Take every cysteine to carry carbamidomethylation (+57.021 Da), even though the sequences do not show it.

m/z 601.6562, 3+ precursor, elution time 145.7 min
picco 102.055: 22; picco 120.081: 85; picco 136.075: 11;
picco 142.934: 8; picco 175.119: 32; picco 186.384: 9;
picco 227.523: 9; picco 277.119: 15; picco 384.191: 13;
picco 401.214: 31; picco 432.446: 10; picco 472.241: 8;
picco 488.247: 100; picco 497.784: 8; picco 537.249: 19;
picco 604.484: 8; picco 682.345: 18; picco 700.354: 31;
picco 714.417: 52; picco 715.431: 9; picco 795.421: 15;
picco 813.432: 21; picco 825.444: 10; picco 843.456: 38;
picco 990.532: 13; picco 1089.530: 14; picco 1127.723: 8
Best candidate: IGLETADLFEIISPER [very likely]
Chemical formula: C81H131N19O27; Calculated monoisotopic mass: 1801.9462 Da; Precursor error: +0.3 ppm; Share of listed intensity explained: 83%; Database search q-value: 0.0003; Protein match: Altered inheritance of mitochondria protein 39, mitochondrial (AIM39, Q08223); Neutral mass: 1801.947 Da; Residues whose order the peaks leave open: I1-D7, P14-E15
Annotated peaks: 488.247 [y4], 120.081 [imm. F], 714.417 [y6], 843.456 [y7], 175.119 [y1], 700.354 [b7], 401.214 [y3], 102.055 [imm. E], 813.432 [b8], 682.345 [b7-H2O], 277.119 [internal FE], 795.421 [b8-H2O], 1089.530 [b10], 384.191 [y3-NH3], 990.532 [y8], 825.444 [y7-H2O]

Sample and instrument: The sample was taken from Saccharomyces cerevisiae. The sample: material: mitochondria. Protease for the digest: trypsin. These spectra were measured on Orbitrap Exploris 480.